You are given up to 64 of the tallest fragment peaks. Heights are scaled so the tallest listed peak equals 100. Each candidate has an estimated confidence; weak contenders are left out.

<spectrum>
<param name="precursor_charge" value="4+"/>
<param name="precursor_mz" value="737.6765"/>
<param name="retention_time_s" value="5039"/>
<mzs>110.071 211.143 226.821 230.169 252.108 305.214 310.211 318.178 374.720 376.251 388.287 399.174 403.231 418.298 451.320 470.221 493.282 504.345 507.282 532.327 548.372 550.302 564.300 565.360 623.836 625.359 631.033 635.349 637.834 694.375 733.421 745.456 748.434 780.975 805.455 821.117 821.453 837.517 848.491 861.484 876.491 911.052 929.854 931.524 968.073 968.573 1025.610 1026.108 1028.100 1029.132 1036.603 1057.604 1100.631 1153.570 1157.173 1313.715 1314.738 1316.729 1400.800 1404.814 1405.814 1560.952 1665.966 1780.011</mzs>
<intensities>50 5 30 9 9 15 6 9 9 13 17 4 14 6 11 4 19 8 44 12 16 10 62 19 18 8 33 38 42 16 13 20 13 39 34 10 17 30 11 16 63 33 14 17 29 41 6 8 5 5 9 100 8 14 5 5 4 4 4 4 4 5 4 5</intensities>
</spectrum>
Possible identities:
- [TMTpro]-AMQLGAHNFIAK[TMTpro]PVTVEMILR (near certain)
Modified residues: a TMTpro tag on the N-terminus and a TMTpro tag on K12
Formula: C121[13C]14H225N31[15N]4O33S2
Theoretical neutral mass: 2946.6797 Da
Mass error: -0.9 ppm
Share of listed intensity explained: 67%
Bond coverage: 13 of 20
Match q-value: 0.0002
Taxon: Bdellovibrio bacteriovorus
Assigned peaks: 532.327: y4; 861.484: y7; 1057.604: y9; 745.456: y10 2+; 1560.952: y11; 780.975: y11 2+; 837.517: y12 2+; 911.052: y13 2+; 968.073: y14 2+; 1036.603: y15 2+; 1100.631: y17 2+; 1157.173: y18 2+; 376.251: b1; 635.349: b3; 748.434: b4; 805.455: b5; 876.491: b6; 564.300: b8 2+; 637.834: b9 2+; 694.375: b10 2+; 631.033: b12 3+; 848.491: a6; 733.421: parent-NH3 4+; 252.108: HN internal; 399.174: HNF internal; 504.345: AK[TMTpro] internal; 110.071: imm. H; 305.214: tag ion; 968.573: y14 2+ isotope

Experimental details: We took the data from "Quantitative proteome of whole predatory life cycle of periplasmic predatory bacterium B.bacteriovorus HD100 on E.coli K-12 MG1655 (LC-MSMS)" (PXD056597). The sample originates from Bdellovibrio bacteriovorus HD100. Experimental condition: strain: HD100 and K-12 MG1655; material: cell pellet; genotype: wild type; medium: Ca/HEPES buffer. Digest: trypsin. The mass spectrometer used for acquisition was Orbitrap Fusion Lumos.